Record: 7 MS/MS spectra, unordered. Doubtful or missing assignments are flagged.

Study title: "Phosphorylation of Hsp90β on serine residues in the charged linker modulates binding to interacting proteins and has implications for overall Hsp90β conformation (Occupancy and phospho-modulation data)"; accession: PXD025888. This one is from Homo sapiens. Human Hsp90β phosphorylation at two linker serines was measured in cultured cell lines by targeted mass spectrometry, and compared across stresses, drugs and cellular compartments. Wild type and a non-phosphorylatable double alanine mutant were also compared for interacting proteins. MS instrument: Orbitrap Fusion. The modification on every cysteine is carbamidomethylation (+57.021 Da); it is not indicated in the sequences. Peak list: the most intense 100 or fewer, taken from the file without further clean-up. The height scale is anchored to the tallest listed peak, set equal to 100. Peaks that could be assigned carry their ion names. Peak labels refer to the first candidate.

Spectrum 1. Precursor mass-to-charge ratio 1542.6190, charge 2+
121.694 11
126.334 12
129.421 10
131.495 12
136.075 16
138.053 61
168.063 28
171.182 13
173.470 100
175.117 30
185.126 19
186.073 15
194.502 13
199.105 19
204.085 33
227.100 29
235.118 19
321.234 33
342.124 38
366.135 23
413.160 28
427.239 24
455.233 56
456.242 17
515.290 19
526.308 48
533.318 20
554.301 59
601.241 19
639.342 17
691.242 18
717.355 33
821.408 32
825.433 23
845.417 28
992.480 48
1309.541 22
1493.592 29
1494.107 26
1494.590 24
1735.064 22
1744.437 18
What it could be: no reliable match

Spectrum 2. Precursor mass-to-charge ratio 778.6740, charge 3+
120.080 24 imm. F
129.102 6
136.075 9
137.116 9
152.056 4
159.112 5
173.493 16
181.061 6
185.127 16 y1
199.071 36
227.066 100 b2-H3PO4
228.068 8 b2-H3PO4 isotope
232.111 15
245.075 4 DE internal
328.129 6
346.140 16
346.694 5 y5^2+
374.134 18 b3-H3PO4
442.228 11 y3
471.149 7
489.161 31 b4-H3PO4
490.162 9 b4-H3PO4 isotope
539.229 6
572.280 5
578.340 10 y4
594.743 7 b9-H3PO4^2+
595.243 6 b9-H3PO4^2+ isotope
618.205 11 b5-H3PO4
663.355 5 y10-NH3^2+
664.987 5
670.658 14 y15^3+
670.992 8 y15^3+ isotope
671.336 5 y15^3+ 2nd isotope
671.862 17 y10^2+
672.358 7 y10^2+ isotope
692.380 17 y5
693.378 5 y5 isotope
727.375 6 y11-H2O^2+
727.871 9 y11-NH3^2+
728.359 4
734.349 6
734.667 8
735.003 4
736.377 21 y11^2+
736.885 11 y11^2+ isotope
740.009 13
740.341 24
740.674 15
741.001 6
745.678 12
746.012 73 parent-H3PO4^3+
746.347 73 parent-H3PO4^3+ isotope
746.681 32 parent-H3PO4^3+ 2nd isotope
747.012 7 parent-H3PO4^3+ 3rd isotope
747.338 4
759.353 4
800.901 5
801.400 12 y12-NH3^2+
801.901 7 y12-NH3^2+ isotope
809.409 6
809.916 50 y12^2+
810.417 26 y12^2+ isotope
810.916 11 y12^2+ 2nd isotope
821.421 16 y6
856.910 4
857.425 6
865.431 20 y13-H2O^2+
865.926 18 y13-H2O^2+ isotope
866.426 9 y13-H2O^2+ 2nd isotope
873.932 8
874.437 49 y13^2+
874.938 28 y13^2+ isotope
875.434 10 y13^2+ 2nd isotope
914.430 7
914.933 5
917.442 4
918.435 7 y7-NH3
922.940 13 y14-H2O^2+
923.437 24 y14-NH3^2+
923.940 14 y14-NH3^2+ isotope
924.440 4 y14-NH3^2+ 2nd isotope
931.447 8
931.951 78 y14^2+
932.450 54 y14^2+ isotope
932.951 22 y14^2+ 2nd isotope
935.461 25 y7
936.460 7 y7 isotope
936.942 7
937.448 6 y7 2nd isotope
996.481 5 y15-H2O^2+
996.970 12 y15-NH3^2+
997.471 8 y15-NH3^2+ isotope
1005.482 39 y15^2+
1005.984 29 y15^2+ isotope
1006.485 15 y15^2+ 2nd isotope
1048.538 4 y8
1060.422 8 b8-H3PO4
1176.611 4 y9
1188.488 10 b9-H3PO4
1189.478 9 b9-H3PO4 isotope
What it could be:
- (ac)-S(ph)DFDEFER(+10)QLNENK(+8)QER(+10)	very high

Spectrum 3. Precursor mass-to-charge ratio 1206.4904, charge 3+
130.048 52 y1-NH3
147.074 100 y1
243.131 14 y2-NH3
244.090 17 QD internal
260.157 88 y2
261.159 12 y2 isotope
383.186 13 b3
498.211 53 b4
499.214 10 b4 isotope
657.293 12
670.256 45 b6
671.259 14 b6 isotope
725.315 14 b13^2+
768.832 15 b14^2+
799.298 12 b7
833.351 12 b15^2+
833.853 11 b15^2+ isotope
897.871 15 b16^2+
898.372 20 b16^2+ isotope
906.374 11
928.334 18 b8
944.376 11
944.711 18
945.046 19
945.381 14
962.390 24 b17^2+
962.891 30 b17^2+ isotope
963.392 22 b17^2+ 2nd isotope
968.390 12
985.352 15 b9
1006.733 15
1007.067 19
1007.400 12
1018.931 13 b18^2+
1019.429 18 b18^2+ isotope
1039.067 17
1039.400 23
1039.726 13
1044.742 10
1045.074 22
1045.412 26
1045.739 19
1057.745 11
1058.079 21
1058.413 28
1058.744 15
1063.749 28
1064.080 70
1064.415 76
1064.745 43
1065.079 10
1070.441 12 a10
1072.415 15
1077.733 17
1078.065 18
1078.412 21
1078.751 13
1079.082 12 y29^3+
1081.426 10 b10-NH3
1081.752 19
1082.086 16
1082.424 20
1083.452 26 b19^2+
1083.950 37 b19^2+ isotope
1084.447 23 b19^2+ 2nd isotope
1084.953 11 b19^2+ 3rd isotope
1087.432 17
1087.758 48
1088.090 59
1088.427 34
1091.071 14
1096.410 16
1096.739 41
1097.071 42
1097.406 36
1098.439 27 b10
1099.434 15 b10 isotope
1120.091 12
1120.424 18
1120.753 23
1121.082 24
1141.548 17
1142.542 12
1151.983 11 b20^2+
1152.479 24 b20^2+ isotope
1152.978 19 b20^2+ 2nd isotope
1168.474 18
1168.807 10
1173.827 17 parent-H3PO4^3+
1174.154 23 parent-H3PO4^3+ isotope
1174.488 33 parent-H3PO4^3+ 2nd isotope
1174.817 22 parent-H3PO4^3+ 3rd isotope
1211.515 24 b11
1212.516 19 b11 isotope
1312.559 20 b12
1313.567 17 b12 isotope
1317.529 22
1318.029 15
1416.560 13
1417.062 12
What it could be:
- TR(+10)DDGDEEGLLTHSEEELEHS(ph)QDTDADDGALQ	high
- TR(+10)DDGDEEGLLTHSEEELEHSQDT(ph)DADDGALQ	very low
Positional isomers that this scan does not fully resolve.

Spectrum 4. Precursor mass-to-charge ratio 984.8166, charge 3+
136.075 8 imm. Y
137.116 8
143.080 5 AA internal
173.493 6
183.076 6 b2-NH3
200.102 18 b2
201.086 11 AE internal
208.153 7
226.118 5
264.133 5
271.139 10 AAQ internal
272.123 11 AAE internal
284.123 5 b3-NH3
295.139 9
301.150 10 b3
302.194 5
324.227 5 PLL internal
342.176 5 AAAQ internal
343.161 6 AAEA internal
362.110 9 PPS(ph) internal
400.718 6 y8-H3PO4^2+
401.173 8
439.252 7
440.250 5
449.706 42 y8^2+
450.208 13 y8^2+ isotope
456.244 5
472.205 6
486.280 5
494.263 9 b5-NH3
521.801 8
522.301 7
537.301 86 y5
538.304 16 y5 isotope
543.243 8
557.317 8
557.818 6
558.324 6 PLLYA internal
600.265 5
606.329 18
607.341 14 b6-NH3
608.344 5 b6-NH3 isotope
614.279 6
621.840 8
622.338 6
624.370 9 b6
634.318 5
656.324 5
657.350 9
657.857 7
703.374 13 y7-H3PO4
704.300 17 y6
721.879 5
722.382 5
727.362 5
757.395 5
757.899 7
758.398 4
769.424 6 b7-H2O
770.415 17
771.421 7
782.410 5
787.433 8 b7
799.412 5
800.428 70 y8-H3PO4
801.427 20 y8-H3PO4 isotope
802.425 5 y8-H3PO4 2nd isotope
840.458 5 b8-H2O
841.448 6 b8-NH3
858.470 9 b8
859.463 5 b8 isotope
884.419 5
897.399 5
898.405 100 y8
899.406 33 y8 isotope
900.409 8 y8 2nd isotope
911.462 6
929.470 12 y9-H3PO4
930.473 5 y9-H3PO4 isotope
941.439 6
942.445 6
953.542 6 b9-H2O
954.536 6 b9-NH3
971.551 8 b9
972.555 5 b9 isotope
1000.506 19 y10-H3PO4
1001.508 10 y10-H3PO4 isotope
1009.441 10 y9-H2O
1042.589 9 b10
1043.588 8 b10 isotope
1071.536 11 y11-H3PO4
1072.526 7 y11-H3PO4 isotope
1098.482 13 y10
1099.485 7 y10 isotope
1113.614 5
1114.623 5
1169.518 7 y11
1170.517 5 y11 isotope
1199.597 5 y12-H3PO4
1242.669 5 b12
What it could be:
- QATPLLYALAAEAEAAAQAAEPPS(ph)PPASR(+10)	very high

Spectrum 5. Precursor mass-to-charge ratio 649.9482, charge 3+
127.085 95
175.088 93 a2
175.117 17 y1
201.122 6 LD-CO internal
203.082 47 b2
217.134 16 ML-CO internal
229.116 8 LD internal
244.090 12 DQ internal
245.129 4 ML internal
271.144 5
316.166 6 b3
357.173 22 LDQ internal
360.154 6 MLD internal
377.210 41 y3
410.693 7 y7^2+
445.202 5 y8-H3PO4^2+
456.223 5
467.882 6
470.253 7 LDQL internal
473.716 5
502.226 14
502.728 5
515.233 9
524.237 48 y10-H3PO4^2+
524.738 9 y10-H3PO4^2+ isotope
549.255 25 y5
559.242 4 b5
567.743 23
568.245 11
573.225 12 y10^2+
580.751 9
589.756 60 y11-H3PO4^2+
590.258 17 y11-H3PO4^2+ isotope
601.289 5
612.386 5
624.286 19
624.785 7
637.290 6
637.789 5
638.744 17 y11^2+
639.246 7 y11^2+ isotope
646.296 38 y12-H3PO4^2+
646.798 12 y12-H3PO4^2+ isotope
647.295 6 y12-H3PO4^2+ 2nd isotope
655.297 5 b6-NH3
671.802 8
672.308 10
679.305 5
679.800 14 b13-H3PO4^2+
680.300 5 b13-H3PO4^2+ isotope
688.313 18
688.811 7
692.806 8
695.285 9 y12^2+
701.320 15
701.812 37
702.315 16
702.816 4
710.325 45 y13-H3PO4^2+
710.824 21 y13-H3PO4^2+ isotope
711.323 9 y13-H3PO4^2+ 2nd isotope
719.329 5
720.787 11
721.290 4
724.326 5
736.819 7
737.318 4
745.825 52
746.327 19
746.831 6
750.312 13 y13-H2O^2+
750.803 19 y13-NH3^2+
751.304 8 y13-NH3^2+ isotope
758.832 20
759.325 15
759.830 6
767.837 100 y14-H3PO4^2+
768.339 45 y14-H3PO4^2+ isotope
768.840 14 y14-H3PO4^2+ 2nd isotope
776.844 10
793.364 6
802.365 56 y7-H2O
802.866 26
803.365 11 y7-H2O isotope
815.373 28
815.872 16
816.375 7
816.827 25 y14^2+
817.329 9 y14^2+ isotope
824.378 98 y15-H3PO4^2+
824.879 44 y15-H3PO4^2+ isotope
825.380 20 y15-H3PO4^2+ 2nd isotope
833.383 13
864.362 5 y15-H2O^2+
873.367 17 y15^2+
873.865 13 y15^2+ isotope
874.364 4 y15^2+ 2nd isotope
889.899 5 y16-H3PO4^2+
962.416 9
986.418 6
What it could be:
- AMLDQLMGTS(ph)RDGDTTR	high
- AMLDQLMGT(ph)SRDGDTTR	very low
Positional isomers that this scan does not fully resolve.

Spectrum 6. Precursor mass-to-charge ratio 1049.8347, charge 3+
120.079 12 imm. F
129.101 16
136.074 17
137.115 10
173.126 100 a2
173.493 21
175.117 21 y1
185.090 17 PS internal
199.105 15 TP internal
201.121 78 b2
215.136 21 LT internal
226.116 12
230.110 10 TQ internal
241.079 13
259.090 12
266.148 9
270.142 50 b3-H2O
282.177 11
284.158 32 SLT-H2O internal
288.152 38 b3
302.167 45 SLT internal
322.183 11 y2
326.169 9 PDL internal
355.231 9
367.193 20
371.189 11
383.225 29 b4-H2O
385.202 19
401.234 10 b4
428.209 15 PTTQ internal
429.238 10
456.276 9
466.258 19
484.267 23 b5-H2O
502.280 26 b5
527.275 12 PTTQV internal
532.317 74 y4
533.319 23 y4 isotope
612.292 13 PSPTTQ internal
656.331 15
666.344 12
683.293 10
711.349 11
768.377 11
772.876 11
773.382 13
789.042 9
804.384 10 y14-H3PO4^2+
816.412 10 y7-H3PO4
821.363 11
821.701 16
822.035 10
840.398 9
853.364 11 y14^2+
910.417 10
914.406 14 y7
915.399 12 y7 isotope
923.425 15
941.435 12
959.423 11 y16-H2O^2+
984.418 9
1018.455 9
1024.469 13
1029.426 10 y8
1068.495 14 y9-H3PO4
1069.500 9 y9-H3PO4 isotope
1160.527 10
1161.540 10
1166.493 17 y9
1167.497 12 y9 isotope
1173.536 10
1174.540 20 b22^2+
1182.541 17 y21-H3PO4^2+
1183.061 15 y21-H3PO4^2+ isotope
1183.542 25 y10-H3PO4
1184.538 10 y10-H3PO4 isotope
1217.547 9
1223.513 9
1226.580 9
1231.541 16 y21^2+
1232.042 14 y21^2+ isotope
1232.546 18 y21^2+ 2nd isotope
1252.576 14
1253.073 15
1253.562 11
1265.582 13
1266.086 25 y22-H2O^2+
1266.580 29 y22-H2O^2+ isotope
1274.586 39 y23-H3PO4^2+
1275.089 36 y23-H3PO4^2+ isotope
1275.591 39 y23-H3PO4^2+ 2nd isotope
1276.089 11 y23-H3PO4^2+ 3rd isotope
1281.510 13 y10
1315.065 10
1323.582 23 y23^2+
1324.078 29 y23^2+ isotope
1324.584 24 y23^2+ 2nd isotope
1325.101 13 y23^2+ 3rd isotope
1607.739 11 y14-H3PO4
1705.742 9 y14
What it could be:
- TVSLTPSPTTQVETPDLVDHDNTS(ph)PLFR	high
- TVSLTPSPTTQVETPDLVDHDNT(ph)SPLFR	very low
Positional isomers that this scan does not fully resolve.

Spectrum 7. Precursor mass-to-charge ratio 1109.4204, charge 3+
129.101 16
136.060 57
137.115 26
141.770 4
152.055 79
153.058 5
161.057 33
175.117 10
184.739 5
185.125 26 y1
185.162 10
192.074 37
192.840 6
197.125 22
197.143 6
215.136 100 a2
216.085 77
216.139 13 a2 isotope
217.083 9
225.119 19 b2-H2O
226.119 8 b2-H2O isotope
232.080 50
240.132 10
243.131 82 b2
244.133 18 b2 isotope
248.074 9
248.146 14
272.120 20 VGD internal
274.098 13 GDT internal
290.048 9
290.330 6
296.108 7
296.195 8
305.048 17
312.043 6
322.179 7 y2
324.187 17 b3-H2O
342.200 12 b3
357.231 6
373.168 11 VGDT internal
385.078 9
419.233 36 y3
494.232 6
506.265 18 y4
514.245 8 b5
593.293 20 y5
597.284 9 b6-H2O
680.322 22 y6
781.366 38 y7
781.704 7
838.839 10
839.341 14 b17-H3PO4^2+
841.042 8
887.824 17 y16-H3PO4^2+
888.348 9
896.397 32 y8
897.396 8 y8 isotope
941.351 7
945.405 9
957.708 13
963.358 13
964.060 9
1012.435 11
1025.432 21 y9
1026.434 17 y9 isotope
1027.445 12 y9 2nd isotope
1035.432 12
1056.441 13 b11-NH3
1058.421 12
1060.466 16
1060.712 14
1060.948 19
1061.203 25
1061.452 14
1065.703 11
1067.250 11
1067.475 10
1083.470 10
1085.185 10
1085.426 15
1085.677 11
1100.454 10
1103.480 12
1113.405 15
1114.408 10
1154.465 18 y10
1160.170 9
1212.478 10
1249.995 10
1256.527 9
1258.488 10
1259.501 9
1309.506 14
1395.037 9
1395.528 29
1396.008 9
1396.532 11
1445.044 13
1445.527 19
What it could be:
- ELVGDTGSQEGDHEPS(ph)GS(ph)ETEEDTSSSPHR(+10)	low
- ELVGDTGSQEGDHEPS(ph)GSET(ph)EEDTSSSPHR(+10)	very low
- ELVGDTGSQEGDHEPSGS(ph)ET(ph)EEDTSSSPHR(+10)	very low
Positional isomers that this scan does not fully resolve.